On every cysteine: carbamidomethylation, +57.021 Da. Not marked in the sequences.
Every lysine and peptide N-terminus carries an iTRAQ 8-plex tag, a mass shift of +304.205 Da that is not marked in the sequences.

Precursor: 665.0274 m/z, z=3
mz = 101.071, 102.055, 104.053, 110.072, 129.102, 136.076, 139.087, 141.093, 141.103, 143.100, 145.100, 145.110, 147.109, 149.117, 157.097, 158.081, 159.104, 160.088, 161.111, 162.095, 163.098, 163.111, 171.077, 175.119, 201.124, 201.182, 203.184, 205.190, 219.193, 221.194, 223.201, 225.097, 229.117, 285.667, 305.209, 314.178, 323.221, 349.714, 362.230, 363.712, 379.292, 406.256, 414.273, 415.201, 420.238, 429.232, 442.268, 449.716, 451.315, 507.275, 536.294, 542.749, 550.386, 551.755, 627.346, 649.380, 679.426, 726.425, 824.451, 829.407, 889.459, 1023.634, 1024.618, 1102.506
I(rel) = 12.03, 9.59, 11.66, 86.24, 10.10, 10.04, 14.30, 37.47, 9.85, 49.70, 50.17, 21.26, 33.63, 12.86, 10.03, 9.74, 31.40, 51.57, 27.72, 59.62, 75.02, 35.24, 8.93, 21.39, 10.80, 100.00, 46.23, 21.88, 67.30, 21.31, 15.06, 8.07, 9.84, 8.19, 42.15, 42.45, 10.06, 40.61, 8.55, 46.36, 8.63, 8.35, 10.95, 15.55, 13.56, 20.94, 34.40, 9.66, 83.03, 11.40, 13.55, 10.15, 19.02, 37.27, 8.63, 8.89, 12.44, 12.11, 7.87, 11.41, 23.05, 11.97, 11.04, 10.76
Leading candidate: HGNTDSEGIVEVK [almost certain]
Modifications: only the fixed ones
Monoisotopic mass: 1992.0737 Da
Matched intensity: 24%
Bond coverage: 6 of 12
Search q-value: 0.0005
From protein: Complement factor I (CFI, P05156)
Position in protein: 118-130
Species: Homo sapiens
Precursor neutral mass: 1992.060 Da
Residues whose order the peaks leave open: G2-D5, S6-G8, I9-V10
Assigned peaks: {"451.315": "y1+", "550.386": "y2+", "679.426": "y3+", "442.268": "b1+", "829.407": "b5+", "415.201": "b5++", "1102.506": "b8+", "551.755": "b8++", "449.716": "b6-H2O++", "542.749": "b8-H2O++", "414.273": "a1+", "102.055": "imm(E)", "110.072": "imm(H)", "305.209": "cleaved tag"}

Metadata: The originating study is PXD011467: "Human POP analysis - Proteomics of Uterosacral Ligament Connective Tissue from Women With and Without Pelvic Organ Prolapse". Taxon: Homo sapiens. Conditions of this sample: material: uterosacral ligament connective tissue. The peptides come from proteins digested with trypsin. Source instrument: Q Exactive.